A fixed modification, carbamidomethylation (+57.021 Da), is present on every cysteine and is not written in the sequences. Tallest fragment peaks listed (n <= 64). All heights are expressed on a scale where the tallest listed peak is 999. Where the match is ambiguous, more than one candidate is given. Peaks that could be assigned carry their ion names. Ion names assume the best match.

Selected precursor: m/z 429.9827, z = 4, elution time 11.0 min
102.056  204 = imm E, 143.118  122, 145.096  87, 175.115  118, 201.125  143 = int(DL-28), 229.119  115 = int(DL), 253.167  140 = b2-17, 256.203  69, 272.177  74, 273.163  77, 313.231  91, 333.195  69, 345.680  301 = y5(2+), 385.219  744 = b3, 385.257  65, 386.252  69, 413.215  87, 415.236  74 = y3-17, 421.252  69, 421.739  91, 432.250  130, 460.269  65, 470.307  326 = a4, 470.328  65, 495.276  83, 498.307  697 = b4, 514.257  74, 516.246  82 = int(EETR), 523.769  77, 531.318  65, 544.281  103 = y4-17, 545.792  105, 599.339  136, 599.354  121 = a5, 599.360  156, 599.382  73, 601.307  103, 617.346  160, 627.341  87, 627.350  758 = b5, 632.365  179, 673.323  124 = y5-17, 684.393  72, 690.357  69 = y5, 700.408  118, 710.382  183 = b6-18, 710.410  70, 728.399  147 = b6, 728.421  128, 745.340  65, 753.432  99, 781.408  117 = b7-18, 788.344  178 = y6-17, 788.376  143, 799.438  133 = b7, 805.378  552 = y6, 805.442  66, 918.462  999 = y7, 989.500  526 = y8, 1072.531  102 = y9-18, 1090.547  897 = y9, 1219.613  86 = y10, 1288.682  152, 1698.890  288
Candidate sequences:
- IRDLETALDEETRR | 99%
Molecular formula: C70H121N23O27
Mass error: +12.5 ppm
Backbone bonds with an ion: 7 of 13
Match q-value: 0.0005
Order taken from the database: I1-D3, E10-R14

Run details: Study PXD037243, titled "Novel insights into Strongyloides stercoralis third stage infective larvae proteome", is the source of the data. Taxonomy: Strongyloides stercoralis. Proteins were cut into peptides with trypsin. Acquired on TripleTOF 5600.